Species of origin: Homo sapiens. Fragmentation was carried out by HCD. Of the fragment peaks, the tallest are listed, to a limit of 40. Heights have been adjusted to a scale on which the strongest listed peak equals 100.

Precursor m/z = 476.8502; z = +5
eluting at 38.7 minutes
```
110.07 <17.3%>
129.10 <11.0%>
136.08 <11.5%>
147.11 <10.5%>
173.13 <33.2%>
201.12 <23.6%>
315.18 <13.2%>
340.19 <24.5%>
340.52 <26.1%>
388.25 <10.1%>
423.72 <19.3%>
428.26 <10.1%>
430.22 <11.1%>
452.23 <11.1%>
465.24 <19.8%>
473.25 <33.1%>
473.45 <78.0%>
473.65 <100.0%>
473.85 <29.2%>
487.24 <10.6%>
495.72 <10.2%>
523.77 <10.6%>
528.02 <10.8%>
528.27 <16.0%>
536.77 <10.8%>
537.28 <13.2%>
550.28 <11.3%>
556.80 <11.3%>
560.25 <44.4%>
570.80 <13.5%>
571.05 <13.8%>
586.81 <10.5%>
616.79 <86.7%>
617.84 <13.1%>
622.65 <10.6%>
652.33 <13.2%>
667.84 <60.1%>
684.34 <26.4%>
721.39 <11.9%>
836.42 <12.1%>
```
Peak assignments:
| m/z | ion |
|---|---|
| 147.11 | y1 |
| 388.25 | y4 |
| 721.39 | y7 |
| 836.42 | y8 |
| 487.24 | y9++ |
| 536.77 | y10++ |
| 667.84 | y12++ |
| 622.65 | y17+++ |
| 315.18 | b3 |
| 428.26 | b4 |
| 423.72 | b8++ |
| 523.77 | b10++ |
| 129.10 | y1-H2O |
| 201.12 | y2-NH3 |
| 465.24 | b9-H2O++ |
| 473.25 | p-H2O^5 |
| 473.45 | p-NH3^5 |
| 110.07 | immonium H |
| 136.08 | immonium Y |
| 473.65 | p-NH3^5 isotope |
| 473.85 | p-NH3^5 2nd isotope |
| 537.28 | y10++ isotope |
Sequences that fit: {"RTGISHGHTVYVVHDGFEGLAK": "99%"}
PTMs: none
Molecular formula: C106H162N32O31
Calculated mass: 2379.2084 Da
Precursor error: +2.6 ppm
Matched intensity: 58%
Protein: ATP-dependent 6-phosphofructokinase, liver type (PFKL, P17858)
Taxon: Homo sapiens
Order not fixed by the main ion series: R1-G3, H6-H8, T9-V10, Y11-V12, G16-E18, G19-A21